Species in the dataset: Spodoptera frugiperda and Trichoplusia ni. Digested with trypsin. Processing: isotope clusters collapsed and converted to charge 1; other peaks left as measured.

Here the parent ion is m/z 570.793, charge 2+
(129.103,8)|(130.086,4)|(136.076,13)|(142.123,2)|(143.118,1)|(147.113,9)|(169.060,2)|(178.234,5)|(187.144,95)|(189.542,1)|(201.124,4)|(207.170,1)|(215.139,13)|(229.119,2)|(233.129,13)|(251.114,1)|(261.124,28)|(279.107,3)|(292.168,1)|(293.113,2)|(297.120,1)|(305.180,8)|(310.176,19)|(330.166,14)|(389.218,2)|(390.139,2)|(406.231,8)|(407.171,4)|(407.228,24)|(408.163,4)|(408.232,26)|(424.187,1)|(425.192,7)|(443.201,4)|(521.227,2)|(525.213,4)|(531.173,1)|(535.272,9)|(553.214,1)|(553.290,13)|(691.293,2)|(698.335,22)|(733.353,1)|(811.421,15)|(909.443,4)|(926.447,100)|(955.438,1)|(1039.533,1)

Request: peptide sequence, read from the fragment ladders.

The neutral mass is 1139.571 Da for the 2+ precursor at m/z 570.793.

The y ions, taken from the C-terminus, build up from water plus a proton (19.018):
y1 147.113: +128.095 = K
y3 305.180: +158.067 = a gap (could be A + S, or G + T, in either order)
y4 406.231: +101.051 = T
y5 535.272: +129.041 = E
y6 698.335: +163.063 = Y
y7 811.421: +113.086 = L/I
y8 926.447: +115.026 = D
y9 1039.533: +113.086 = L/I
From the last y ion to the whole peptide (MH+): 101.05 = T

b series | from N-terminus | start H+ (1.007):
b2 215.139: +214.132 = a gap (could be L/I + T, in either order)
b3 330.166: +115.027 = D

These steps get as far as TLDLYET[158.067]K, leaving the gaps open. I and L are not distinguished.

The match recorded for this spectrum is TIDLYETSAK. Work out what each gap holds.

The gap of 158.067 is SA, calculated 158.069.
Whole peptide: calculated 1139.571 Da, measured 1139.571.

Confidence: very high
Annotated peaks: 926.45 is y8+; 187.14 is a2+; 698.34 is y6+; 811.42 is y7+; 330.17 is b3+; 215.14 is b2+; 136.08 is Y immonium; 147.11 is y1+; 535.27 is y5+; 129.10 is y1-H2O+; 305.18 is y3+; 406.23 is y4+; 130.09 is y1-NH3+; 201.12 is y2-NH3+; 293.11 is internal YE; 229.12 is internal ID; 521.23 is internal DLYE; 1039.53 is y9+